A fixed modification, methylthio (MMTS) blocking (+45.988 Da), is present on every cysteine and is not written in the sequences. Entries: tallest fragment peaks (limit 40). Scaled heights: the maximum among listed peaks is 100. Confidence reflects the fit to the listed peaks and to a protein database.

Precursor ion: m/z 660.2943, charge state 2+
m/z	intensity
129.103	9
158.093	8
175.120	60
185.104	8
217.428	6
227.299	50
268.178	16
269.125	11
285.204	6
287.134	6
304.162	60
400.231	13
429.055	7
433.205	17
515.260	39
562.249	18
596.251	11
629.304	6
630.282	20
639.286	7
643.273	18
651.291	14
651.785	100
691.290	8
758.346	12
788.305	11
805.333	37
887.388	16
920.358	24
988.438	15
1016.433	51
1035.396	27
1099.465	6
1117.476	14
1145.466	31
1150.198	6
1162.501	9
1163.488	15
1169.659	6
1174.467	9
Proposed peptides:
* KRDDNEEEER: 99%
Modified residues: none | Precursor mass error: -0.7 ppm | Backbone bonds with an ion: 9 of 9 | From protein: Probable disease resistance protein At5g45490 (At5g45490, Q9FHI7) | Protein positions: 40-49 | Observed mass: 1318.574 Da | Order taken from the database: none
Assignments:
129.103	9	?
158.093	8	y1-NH3
175.120	60	y1
185.104	8	?
217.428	6	?
227.299	50	?
268.178	16	b2-NH3
269.125	11	?
285.204	6	b2
287.134	6	y2-NH3
304.162	60	y2
400.231	13	b3
429.055	7	?
433.205	17	y3
515.260	39	b4
562.249	18	y4
596.251	11	y9++
629.304	6	b5
630.282	20	?
639.286	7	?
643.273	18	?
651.291	14	precursor-H2O++
651.785	100	precursor-NH3++
691.290	8	y5
758.346	12	b6
788.305	11	y6-NH3
805.333	37	y6
887.388	16	b7
920.358	24	y7
988.438	15	a8
1016.433	51	b8
1035.396	27	y8
1099.465	6	?
1117.476	14	a9
1145.466	31	b9
1150.198	6	?
1162.501	9	?
1163.488	15	?
1169.659	6	?
1174.467	9	y9-NH3

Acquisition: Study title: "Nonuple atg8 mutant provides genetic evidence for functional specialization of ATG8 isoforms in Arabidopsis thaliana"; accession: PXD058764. The sample was taken from Arabidopsis thaliana. Digestion of the proteins employed trypsin. Mass spectrometer Orbitrap Exploris 480, fragmentation HCD.